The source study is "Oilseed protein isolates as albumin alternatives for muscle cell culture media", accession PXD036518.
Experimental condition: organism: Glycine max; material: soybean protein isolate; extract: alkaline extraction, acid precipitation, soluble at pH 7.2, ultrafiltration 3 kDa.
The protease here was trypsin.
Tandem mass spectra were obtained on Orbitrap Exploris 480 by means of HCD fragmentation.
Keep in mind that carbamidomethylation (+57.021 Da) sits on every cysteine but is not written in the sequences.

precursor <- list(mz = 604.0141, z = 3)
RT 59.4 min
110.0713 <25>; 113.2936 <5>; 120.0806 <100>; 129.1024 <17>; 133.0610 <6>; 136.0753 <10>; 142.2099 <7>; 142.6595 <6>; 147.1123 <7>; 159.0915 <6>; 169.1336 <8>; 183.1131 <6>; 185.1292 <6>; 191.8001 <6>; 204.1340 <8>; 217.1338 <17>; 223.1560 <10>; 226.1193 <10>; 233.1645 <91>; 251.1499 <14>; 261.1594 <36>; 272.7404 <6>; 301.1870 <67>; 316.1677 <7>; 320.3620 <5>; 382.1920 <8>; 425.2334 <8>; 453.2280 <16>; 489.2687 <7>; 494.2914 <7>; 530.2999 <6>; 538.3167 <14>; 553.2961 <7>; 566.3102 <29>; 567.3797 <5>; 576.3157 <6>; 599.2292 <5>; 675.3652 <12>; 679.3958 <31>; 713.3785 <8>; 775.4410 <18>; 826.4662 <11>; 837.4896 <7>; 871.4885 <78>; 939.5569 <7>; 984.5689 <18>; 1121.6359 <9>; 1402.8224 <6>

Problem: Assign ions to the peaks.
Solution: 120.0806 (imm. F), 233.1645 (a2), 871.4885 (y9), 301.1870 (y3), 261.1594 (b2), 110.0713 (imm. H), 984.5689 (y10), 775.4410 (y15++), 129.1024 (y1-H2O), 453.2280 (AMLH internal), 251.1499 (LH internal), 675.3652 (y7), 826.4662 (b7), 223.1560 (LH-CO internal), 1121.6359 (y11), 204.1340 (y2), 382.1920 (MLH internal), 939.5569 (b8), 316.1677 (LAM internal), 147.1123 (y1), 489.2687 (y5), 185.1292 (LA internal), 576.3157 (b5)

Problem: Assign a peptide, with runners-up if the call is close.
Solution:
1) LFLAMLHIPVSVSTPGK: 99%

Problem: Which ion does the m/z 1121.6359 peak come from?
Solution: The peak at m/z 1121.6359 belongs to y11, i.e. the last 11 residues (HIPVSVSTPGK), charge 1+.

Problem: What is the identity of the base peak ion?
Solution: Peak m/z 120.0806 -> imm. F: the immonium ion of phenylalanine.